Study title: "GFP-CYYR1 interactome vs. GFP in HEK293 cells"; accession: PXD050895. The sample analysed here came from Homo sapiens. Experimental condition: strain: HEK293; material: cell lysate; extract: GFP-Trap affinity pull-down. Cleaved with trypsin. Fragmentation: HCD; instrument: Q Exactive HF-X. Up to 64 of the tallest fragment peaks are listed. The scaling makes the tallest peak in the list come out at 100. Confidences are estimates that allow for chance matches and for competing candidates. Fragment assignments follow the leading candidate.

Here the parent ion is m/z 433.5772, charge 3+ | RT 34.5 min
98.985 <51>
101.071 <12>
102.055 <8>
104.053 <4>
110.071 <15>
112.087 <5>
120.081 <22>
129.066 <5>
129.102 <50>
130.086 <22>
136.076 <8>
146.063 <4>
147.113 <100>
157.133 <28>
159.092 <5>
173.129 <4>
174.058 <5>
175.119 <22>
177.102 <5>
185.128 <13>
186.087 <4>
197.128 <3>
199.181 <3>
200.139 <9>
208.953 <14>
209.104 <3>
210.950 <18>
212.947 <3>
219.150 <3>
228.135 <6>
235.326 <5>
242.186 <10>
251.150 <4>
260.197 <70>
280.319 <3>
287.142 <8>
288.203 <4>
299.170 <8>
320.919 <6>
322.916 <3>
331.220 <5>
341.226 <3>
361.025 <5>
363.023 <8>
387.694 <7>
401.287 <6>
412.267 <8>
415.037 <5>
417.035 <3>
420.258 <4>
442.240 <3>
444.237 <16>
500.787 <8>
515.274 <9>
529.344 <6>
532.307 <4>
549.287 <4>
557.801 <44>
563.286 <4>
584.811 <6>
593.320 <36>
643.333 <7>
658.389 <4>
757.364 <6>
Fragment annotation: 175.119: y1, 331.220: y2, 387.694: y6^2, 444.237: y7^2, 557.801: y9^2, 593.320: y10^2, 185.128: b2, 299.170: b3, 757.364: y6-NH3, 549.287: y9-NH3^2, 584.811: y10-NH3^2, 157.133: a2, 102.055: imm. E, 112.087: imm. R-NH3
Peptide call: LANLINAEERR
Estimated confidence: 99%
PTMs: none
Molecular formula: C54H95N19O18
Calculated monoisotopic mass: 1297.7102 Da
Precursor mass error: -0.4 ppm
Bond coverage: 7 of 10
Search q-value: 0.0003